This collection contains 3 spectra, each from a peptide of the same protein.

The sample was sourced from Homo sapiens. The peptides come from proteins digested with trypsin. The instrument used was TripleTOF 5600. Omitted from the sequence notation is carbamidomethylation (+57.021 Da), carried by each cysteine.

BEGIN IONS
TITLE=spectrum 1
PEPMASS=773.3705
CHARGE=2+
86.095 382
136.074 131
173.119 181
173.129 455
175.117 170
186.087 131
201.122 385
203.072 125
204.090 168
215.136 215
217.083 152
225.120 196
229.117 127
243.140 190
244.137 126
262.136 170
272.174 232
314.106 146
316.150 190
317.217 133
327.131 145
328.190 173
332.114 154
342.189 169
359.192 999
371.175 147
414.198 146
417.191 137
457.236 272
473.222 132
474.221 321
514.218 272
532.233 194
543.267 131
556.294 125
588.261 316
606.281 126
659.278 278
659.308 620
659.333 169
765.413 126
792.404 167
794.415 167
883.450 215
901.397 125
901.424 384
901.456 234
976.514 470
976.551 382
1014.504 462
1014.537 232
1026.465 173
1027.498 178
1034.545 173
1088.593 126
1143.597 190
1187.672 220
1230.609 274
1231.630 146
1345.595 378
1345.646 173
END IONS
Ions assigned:
y2 +DK 262.136
y3 +P 359.192
y4 +D 474.221
y5 +N 588.261
y6 +A 659.308
y8 +EI 901.424
y9 +L 1014.504
y11 +SE 1230.609
y12 +D 1345.595
b2 +SL 201.122
b3 +D 316.150
b5 +SE 532.233
b5-H2O 514.218
a2 173.129
int(AN) 186.087
int(SE) 217.083
int(LD) 229.117
int(NDP) 327.131
int(IAND) 414.198
immonium L/I 86.095
Best candidate: SLDSELEIANDPDK, high

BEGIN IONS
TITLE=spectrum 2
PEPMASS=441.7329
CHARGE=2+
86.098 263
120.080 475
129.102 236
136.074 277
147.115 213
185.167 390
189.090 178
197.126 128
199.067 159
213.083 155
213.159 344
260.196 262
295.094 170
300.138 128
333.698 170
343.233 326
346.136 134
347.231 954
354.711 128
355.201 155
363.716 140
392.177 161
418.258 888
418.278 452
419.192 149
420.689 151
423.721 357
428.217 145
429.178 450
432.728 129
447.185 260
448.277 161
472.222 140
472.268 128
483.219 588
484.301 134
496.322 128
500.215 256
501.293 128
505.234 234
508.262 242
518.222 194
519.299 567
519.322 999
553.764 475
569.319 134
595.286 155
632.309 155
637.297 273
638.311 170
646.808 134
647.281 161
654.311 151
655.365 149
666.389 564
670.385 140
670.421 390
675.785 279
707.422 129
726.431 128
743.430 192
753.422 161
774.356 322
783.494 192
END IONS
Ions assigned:
y1 +K 147.115
y2 +L 260.196
y3 +S 347.231
y4 +A 418.278
y5 +T 519.322
y6 +F 666.389
y6++ 333.698
y7 +S 753.422
y1-H2O 129.102
b3-H2O 346.136
b4-H2O 447.185
b5-H2O 518.222
a2 189.090
parent-H2O++ 432.728
immonium L/I 86.098
immonium F 120.080
Best candidate: ESFTASLK, high

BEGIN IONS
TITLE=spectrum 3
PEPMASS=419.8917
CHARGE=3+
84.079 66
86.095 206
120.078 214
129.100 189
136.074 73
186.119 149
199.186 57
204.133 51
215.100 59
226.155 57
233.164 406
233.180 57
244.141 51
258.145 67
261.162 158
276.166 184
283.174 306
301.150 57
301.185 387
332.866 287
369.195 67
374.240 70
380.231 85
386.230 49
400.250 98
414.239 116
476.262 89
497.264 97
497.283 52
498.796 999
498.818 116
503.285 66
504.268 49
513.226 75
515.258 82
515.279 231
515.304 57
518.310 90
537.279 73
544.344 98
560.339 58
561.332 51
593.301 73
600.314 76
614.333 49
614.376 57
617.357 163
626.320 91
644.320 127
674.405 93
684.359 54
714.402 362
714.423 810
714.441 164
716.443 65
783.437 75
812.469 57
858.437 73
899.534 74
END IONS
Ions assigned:
y2 +GK 204.133
y3 +P 301.185
y4 +V 400.250
y5++ +D 258.145
b3 +TQA 301.150
b4 +L 414.239
b5 +T 515.279
b6 +E 644.320
b8 +VD 858.437
y3-H2O 283.174
b5-H2O 497.264
b6-H2O 626.320
immonium K-NH3 84.079
immonium L/I 86.095
Best candidate: TQALTEVDVPGK, high

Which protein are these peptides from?
Dystonin (DST, Q03001).